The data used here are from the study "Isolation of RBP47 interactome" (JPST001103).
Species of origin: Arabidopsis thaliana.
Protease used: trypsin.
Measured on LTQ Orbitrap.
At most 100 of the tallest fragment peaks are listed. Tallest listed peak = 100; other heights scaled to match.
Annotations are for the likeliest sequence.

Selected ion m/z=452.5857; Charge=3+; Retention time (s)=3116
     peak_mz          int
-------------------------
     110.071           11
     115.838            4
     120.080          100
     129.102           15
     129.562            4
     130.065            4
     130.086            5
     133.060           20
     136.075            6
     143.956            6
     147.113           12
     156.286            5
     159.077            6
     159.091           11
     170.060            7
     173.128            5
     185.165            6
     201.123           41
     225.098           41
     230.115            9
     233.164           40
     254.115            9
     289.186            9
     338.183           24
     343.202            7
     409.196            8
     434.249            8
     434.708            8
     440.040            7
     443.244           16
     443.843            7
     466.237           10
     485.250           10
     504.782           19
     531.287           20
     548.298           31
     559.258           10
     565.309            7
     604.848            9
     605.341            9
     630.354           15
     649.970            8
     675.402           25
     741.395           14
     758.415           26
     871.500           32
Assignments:
147.113,y1
289.186,y3
531.287,y5
630.354,y6
758.415,y7
871.500,y8
504.782,y9++
548.298,y10++
485.250,b4
129.102,y1-H2O
130.086,y1-NH3
201.123,y2-NH3
233.164,a2
225.098,internal-SH
338.183,internal-ISH
466.237,internal-SHIQ
110.071,imm(H)
120.080,imm(F)
Top candidate: FISHIQVNQAAK, 99%
PTMs: none; Theoretical neutral mass: 1354.7357 Da; Precursor error: -0.3 ppm; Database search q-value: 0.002; Precursor neutral mass: 1354.735 Da; Cleavage: one end was not made by the enzyme